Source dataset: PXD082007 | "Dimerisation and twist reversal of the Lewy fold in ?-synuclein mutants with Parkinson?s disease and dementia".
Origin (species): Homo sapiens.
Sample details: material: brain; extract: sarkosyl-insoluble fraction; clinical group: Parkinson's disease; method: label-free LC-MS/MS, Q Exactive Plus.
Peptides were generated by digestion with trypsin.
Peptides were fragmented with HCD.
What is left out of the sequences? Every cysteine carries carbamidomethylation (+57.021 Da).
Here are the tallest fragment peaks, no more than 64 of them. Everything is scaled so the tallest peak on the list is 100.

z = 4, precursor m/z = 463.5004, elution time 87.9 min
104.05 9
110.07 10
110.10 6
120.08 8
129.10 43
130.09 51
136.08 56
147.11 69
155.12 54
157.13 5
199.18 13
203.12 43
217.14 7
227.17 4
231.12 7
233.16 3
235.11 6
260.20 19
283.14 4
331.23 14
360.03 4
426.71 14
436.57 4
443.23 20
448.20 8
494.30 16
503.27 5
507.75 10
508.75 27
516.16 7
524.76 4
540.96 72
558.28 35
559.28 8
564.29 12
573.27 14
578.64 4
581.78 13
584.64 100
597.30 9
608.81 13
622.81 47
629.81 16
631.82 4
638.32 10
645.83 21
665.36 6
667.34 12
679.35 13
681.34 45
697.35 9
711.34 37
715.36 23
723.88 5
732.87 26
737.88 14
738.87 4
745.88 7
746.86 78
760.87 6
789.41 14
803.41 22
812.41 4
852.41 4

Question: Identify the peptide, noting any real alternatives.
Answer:
1) VMLAERRGSDELYAIK, almost certain

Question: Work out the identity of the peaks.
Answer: 584.64 y15^3+; 540.96 y14^3+; 147.11 y1; 136.08 immonium Y; 130.09 y1-17; 622.81 b11^2+; 129.10 y1-18; 203.12 a2; 558.28 b10^2+; 260.20 y2; 494.30 y4; 331.23 y3; 679.35 b12^2+; 104.05 immonium M; 231.12 b2; 745.88 y13-17^2+; 235.11 int YA; 503.27 y13^3+; 436.57 y11^3+

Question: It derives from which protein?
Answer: Protein kinase C gamma type (PRKCG, P05129), residues 365 to 380.

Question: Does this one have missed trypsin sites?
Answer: Yes; the enzyme missed 2, after R6 and R7.

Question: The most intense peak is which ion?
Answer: Peak m/z 584.64 -> y15^3+: the last 15 residues (MLAERRGSDELYAIK), charge 3+.

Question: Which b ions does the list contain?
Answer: b2, b10, b11 and b12.